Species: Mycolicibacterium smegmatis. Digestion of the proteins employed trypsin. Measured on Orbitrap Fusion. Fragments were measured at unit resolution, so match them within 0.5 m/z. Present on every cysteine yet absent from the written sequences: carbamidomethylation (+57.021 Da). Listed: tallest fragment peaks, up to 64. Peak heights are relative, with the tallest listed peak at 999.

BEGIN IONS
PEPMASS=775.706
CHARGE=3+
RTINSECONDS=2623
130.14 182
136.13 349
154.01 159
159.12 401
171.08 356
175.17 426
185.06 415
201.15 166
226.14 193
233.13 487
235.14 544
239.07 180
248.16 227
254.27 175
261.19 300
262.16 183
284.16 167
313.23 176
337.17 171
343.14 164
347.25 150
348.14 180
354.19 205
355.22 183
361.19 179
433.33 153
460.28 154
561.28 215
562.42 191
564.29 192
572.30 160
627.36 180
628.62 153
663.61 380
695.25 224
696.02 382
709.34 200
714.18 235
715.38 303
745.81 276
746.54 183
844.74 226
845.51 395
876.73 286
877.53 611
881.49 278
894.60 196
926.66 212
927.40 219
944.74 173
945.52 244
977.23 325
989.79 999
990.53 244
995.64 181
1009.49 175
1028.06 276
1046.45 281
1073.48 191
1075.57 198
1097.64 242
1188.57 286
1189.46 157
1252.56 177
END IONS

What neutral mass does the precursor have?
Subtract 1.00728 from the m/z and multiply the result by 3: 2324.096 Da.

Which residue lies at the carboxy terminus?
R = arginine.

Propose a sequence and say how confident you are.
#1 LGTTTVYVTHDQTEAM[+15.9949]TLGDR | 99%

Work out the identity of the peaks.
mz,ion
175.17,y1
347.25,y3
460.28,y4
561.28,y5
1009.49,y9
1252.56,y11
695.25,y12++
745.81,y13++
926.66,y16++
977.23,y17++
171.08,b2
1073.48,b10
1188.57,b11
709.34,b13++
989.79,b18++
1097.64,y20-H2O++
136.13,imm Y
1189.46,b11 13C

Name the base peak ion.
Ion: b18++. m/z: 989.79. Corresponds to the first 18 residues (LGTTTVYVTHDQTEAMTL), charge 2+.

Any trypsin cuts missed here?
Missed sites: 0.

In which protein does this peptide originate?
Trehalose import ATP-binding protein SugC (sugC, I7FJ82), residues 188 to 208.

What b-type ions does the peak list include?
b2, b10, b11, b13 and b18.